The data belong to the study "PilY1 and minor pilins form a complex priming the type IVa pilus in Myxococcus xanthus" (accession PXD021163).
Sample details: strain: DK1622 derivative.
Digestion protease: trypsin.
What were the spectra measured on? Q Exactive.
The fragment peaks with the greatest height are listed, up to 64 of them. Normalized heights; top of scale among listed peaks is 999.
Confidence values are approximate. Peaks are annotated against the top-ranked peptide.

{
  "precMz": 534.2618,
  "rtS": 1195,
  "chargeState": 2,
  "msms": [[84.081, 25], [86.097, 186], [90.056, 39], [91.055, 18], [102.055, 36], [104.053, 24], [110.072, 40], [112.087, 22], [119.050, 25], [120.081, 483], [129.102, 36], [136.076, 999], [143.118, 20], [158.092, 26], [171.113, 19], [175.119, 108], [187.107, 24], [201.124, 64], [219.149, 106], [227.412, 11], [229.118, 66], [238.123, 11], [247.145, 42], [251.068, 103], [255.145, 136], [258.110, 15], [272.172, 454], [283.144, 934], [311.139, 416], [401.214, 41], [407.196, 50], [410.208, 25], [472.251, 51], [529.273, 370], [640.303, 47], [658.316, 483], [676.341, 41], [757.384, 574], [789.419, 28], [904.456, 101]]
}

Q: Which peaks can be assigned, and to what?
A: 175.119 -> y1; 272.172 -> y2; 401.214 -> y3; 472.251 -> y4; 529.273 -> y5; 658.316 -> y6; 757.384 -> y7; 904.456 -> y8; 311.139 -> b2; 410.208 -> b3; 158.092 -> y1-NH3; 255.145 -> y2-NH3; 640.303 -> y6-H2O; 283.144 -> a2; 201.124 -> VE-CO internal; 219.149 -> FV-CO internal; 229.118 -> VE internal; 247.145 -> FV internal; 258.110 -> EGA internal; 102.055 -> imm(E); 112.087 -> imm(R-NH3); 120.081 -> imm(F); 136.076 -> imm(Y)

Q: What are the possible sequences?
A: YFVEGAEPR - confident

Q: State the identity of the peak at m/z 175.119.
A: Identity of m/z 175.119: y1 - the last residue (R), charge 1+.

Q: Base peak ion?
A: The signal at m/z 136.076 is annotated imm(Y): the immonium ion of tyrosine.